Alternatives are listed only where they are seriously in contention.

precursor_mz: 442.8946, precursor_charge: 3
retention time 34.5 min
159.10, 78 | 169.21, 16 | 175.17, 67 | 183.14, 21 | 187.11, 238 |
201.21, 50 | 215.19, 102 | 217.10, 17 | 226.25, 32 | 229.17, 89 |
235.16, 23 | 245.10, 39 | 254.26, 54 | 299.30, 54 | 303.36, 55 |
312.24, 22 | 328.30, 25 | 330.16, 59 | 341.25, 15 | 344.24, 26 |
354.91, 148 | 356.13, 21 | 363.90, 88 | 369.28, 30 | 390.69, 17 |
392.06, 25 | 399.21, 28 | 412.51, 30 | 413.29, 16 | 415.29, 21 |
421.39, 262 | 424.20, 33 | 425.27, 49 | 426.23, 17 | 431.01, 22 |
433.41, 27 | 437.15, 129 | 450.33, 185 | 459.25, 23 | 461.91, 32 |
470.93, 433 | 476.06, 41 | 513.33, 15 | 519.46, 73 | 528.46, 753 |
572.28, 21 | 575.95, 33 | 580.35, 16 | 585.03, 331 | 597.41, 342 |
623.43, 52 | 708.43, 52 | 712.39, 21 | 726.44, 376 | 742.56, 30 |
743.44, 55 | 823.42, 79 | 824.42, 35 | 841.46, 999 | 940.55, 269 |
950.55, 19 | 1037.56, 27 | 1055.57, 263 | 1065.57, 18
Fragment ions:
175.17,y1 +R
303.36,y2 +K
450.33,y3 +F
597.41,y4 +F
299.30,y4 2+
726.44,y5 +E
363.90,y5 2+
841.46,y6 +D
421.39,y6 2+
940.55,y7 +V
470.93,y7 2+
1055.57,y8 +D
528.46,y8 2+
585.03,y9 2+ +L
159.10,b2 +GT
708.43,y5-H2O
354.91,y5-H2O 2+
823.42,y6-H2O
1037.56,y8-H2O
254.26,b3-H2O
369.28,b4-H2O
712.39,b7-H2O
437.15,precursor-H2O 3+
Peptide candidates:
1) GTLDVDEFFKR, 0.99
Error: +0.3 ppm | Intensity explained: 77% | Cleavages seen: 9 of 10

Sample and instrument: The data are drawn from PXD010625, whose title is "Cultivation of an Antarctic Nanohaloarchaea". Recorded for this sample: run type: fraction series; organism: Candidatus Nanohaloarchaeum antarcticus with Halorubrum lacusprofundi (enrichment co-culture); material: cells (whole cell protein extract); extract: SDS-PAGE gel slice, in-gel trypsin digest; fraction: gel slice 52-95 kDa. Enzymatic digestion was performed using trypsin. Data acquired on Orbitrap Fusion Lumos. Fragments were measured at unit resolution, so match them within 0.5 m/z.